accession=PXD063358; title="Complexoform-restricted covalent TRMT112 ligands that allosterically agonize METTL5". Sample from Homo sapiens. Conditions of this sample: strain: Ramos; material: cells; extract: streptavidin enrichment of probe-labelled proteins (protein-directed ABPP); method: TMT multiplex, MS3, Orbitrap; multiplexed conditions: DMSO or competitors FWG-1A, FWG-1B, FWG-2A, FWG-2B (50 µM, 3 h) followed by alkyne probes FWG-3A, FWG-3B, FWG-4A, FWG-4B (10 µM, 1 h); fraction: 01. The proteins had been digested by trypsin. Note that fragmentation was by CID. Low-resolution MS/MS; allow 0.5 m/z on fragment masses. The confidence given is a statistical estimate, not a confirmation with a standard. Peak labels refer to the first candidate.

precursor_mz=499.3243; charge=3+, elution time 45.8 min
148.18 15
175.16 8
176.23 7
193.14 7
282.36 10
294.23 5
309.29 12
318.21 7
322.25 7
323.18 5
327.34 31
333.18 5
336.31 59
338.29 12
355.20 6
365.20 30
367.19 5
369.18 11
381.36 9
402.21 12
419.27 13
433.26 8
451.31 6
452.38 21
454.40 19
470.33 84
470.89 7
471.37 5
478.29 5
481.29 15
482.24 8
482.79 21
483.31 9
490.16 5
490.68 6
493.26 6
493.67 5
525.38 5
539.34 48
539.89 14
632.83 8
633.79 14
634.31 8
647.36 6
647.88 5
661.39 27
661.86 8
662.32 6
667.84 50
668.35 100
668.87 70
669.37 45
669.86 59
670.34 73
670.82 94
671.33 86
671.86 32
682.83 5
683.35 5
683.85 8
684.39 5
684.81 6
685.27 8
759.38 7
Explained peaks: {"175.16": "y1", "322.25": "y2", "433.26": "b1", "661.39": "b6^2+", "482.79": "y5^2+ or b3^2+"}
First choice: (tmtpro)-QVK(tmtpro)PLFR
Est. probability: 0.80
Next best: (tmtpro)-QVK(tmtpro)LPFR, probability 0.10
Measured neutral mass: 1494.951 Da